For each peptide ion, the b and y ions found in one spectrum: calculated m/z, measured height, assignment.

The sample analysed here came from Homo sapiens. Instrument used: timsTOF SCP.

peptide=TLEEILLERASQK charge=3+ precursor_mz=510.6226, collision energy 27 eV
344.182,50% b3
359.696,92% y6(2+)
362.203,67% y3
416.238,26% y7(2+)
472.780,41% y8(2+)
529.322,52% y9(2+)
593.843,77% y10(2+)
658.364,100% y11(2+)
714.906,42% y12(2+)
718.384,58% y6
831.468,57% y7
944.552,41% y8

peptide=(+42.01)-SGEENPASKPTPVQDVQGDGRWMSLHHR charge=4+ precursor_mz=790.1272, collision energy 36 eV
312.178,64% y2
316.114,79% b3
325.180,38% y5(2+)
445.157,55% b4
449.237,50% y3
471.712,31% b9(2+)
559.199,62% b5
570.762,55% b11(2+)
590.301,100% y9(2+)
647.815,55% y10(2+)
649.353,66% y5
656.252,45% b6
676.325,85% y11(2+)
727.289,34% b7
740.355,64% y12(2+)
780.393,100% y6
789.889,60% y13(2+)
790.365,87% b15(2+)
814.321,8% b8
839.900,67% b16(2+)
847.402,85% y14(2+)
911.432,75% y15(2+)
966.473,19% y7
1009.492,63% y17(2+)
1108.542,99% y19(2+)
1140.517,48% b11
1355.132,7% b25(2+)

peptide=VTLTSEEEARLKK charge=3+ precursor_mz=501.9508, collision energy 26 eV
545.299,79% y9(2+)
595.822,100% y10(2+)
652.364,97% y11(2+)
702.888,75% y12(2+)
744.473,52% y6
760.372,60% b7
873.515,46% y7

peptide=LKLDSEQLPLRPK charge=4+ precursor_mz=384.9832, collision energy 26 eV
178.139,5% b3(2+)
305.705,75% y5(2+)
362.247,77% y6(2+)
400.267,41% y3
470.297,44% b4
513.351,66% y4
610.404,100% y5
686.372,51% b6
723.488,39% y6

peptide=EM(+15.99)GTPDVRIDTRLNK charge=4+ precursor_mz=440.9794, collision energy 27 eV
316.198,100% y5(2+)
557.838,50% y9(2+)
615.352,37% y10(2+)
631.389,22% y5
647.234,32% b6
663.878,57% y11(2+)
746.416,36% y6
859.500,64% y7

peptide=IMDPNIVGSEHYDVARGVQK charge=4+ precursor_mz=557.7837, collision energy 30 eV
245.132,24% b2
275.171,24% y2
360.159,29% b3
374.240,16% y3
379.238,26% y7(2+)
431.261,28% y4
457.212,25% b4
518.283,36% y9(2+)
571.254,24% b5
586.812,54% y10(2+)
587.362,20% y5
597.285,19% b11(2+)
651.333,25% y11(2+)
658.399,7% y6
684.339,17% b6
694.849,26% y12(2+)
723.360,81% y13(2+)
757.468,61% y7
772.894,100% y14(2+)
829.436,50% y15(2+)
872.495,66% y8
886.458,45% y16(2+)
934.984,22% y17(2+)
992.498,28% y18(2+)
1035.558,35% y9
1172.617,36% y10

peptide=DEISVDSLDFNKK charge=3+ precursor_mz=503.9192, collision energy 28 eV
245.077,58% b2
275.208,60% y2
326.177,60% y5(2+)
382.719,82% y6(2+)
389.251,71% y3
483.748,63% y8(2+)
533.282,60% y9(2+)
536.319,34% y4
576.798,100% y10(2+)
633.340,71% y11(2+)
651.346,50% y5
659.288,81% b6
682.322,49% b12(2+)
764.430,56% y6
851.462,40% y7
966.489,71% y8
1152.589,62% y10

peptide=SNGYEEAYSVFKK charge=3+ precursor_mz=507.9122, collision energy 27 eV
259.104,57% b3
421.742,100% y7(2+)
422.167,63% b4
422.276,28% y3
521.345,48% y4
608.377,31% y5
680.252,44% b6
771.440,17% y6
842.477,66% y7